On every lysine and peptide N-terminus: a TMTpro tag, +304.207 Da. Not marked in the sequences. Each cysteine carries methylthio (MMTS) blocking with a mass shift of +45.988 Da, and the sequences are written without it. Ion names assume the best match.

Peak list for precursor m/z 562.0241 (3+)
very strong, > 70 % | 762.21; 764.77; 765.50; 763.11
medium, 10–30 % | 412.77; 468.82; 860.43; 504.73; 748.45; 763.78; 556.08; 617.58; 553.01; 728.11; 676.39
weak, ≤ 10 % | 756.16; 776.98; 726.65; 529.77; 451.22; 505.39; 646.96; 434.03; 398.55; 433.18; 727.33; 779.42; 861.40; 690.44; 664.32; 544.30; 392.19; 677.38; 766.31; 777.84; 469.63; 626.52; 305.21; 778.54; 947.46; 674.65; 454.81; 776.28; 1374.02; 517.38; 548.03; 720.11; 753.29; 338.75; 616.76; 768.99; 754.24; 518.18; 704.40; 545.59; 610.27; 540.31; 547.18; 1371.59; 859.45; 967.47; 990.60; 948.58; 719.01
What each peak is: 451.22 (y1) | 676.39 (y3) | 338.75 (y3++) | 860.43 (y5) | 646.96 (y6++) | 392.19 (b1) | 412.77 (b2++) | 504.73 (b4++) | 553.01 (b5++) | 617.58 (b6++) | 990.60 (b4-H2O) | 544.30 (b5-H2O++) | 556.08 (parent-H2O+++) | 677.38 (y3 isotope) | 861.40 (y5 isotope)
Hits:
#1 SKPSPQK (0.99)
Molecular formula: C57[13C]21H133N13[15N]6O20 | Calculated monoisotopic mass: 1683.0501 Da | Share of listed intensity explained: 22% | Bonds covered: 5 of 6

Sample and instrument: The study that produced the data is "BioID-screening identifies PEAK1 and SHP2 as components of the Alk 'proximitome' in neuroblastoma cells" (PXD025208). The specimen is from Homo sapiens. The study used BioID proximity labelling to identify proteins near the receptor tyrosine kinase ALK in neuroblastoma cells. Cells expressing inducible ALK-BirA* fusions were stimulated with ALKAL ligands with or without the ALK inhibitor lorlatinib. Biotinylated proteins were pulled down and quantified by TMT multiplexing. Sample details: strain: neuroblastoma cell line expressing inducible ALK-BirA*; material: cells; extract: streptavidin pull-down of biotinylated proteins. Cleaved with trypsin. Instrument used: Orbitrap Fusion Lumos. Fragmentation used: CID. Fragment tolerance: 0.5 m/z.